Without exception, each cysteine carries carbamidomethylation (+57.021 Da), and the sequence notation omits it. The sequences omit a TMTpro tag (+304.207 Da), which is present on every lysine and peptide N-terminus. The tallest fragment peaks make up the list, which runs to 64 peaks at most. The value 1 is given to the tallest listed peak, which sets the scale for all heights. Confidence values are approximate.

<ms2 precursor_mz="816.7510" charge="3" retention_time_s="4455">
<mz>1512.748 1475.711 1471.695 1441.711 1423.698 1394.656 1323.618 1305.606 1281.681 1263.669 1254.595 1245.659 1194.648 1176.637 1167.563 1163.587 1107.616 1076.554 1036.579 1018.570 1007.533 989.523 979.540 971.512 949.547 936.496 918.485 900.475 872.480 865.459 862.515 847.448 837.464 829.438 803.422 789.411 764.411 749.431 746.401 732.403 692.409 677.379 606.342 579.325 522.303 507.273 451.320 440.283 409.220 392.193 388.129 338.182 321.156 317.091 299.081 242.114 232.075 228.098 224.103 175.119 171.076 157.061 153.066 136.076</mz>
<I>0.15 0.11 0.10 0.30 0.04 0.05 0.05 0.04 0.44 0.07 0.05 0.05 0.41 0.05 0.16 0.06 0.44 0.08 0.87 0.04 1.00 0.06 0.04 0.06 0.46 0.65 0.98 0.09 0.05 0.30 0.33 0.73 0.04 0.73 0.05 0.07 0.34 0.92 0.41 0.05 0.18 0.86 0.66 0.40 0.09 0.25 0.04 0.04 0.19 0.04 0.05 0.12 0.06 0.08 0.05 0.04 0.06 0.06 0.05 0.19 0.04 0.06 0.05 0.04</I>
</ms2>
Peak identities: y1 at 175.119; y2 at 338.182; y3 at 409.220; y4 at 522.303; y5 at 579.325; y6 at 692.409; y7 at 749.431; y8 at 862.515; y9 at 949.547; y10 at 1036.579; y11 at 1107.616; y12 at 1194.648; y13 at 1281.681; y14 at 1441.711; y15 at 1512.748; b2 at 507.273; b3 at 606.342; b4 at 677.379; b5 at 764.411; b6 at 865.459; b7 at 936.496; b8 at 1007.533; b9 at 1167.563; b10 at 1254.595; y2-NH3 at 321.156; y3-NH3 at 392.193; y7-NH3 at 732.403; y10-H2O at 1018.570; y12-H2O at 1176.637; y13-H2O at 1263.669; y14-H2O at 1423.698; b5-H2O at 746.401; b6-H2O at 847.448; b7-H2O at 918.485; b8-H2O at 989.523; b11-H2O at 1323.618; b12-H2O at 1394.656; a6 at 837.464; a8 at 979.540; int AC at 232.075; Y immonium at 136.076
Best candidate: SN(+0.98)VASTAACSSASSLGLGLAYR
Probability correct: 98%
Theoretical neutral mass: 2447.2287 Da | Bonds covered: 20 of 21 | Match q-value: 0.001 | Taxon: Rattus norvegicus | Measured neutral mass: 2447.231 Da

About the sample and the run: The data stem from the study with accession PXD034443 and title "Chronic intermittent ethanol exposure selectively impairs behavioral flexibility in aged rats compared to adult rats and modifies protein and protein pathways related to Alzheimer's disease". Sample species: Rattus norvegicus. Conditions of this sample: material: hippocampus; time: aged (70 weeks old at start); tmt mix: ethanol gavage and water gavage rats; fraction: 4. The proteins were cleaved with trypsin. The instrument was Q Exactive HF.